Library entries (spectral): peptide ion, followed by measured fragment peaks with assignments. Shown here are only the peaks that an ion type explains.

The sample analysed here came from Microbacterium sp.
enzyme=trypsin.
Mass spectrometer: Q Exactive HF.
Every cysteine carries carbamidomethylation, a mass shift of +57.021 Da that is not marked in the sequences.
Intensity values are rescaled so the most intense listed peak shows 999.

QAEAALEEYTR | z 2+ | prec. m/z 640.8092
172.1069 ... 266 a(2)
175.1194 ... 280 y(1)
182.0926 ... 369 b(2)-H2O
183.0767 ... 208 b(2)-NH3
200.1034 ... 234 b(2)
312.1191 ... 611 b(3)-NH3
383.1570 ... 692 b(4)-NH3
454.1975 ... 194 b(5)-NH3
568.2707 ... 330 y(4)
631.8111 ... 270 precursor-H2O++
697.3174 ... 560 y(5)
810.4026 ... 999 y(6)
881.4382 ... 894 y(7)
952.4782 ... 369 y(8)
1081.5111 ... 983 y(9)
Conf.: 99%

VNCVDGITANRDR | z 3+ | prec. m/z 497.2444
112.0870 ... 78 immonium R-NH3
133.0432 ... 297 immonium C(cam)
175.1192 ... 999 y(1)
186.1240 ... 88 a(2)
197.0920 ... 350 b(2)-NH3
214.1191 ... 532 b(2)
275.0805 ... 118 int(NC)
374.1473 ... 115 b(3)
451.7433 ... 519 y(8)++
509.2572 ... 376 y(9)++
558.7913 ... 303 y(10)++
614.3027 ... 87 y(5)-NH3
638.8087 ... 338 y(11)++
639.3104 ... 414 y(11)++ isotope
695.8255 ... 279 y(12)++
715.3484 ... 289 y(6)-NH3
1000.4797 ... 131 y(9)-NH3
Conf.: 99%

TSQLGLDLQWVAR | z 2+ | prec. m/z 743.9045
175.1186 ... 86 y(1)
189.0869 ... 60 b(2)
299.1347 ... 64 b(3)-H2O
317.1437 ... 87 b(3)
430.2291 ... 78 b(4)
531.3022 ... 76 y(4)
659.3550 ... 95 y(5)
772.4372 ... 150 y(6)
887.4732 ... 407 y(7)
1000.5527 ... 197 y(8)
1057.5715 ... 999 y(9)
1170.6517 ... 353 y(10)
Conf.: 99%

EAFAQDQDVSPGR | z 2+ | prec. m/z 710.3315
120.0810 ... 920 immonium F
183.0779 ... 277 b(2)-H2O
201.0875 ... 334 b(2)
329.1937 ... 338 y(3)
330.1428 ... 216 b(3)-H2O
416.2270 ... 853 y(4)
873.4047 ... 999 y(8)
1001.4640 ... 393 y(9)
1072.5081 ... 343 y(10)
Conf.: 99%

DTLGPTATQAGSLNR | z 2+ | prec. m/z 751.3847
217.0827 ... 280 b(2)
256.1316 ... 219 int(GPT)
546.3019 ... 259 y(5)
617.3373 ... 560 y(6)
745.4007 ... 666 y(7)
846.4449 ... 863 y(8)
917.4868 ... 279 y(9)
1115.5791 ... 821 y(11)
1172.6046 ... 999 y(12)
Conf.: 99%

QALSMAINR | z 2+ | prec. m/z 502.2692
86.0970 ... 999 immonium L/I
172.1073 ... 206 a(2)
175.1186 ... 258 y(1)
182.0921 ... 290 b(2)-H2O
402.2462 ... 190 y(3)
473.2837 ... 694 y(4)
604.3245 ... 242 y(5)
691.3546 ... 660 y(6)
804.4413 ... 299 y(7)
Conf.: 98%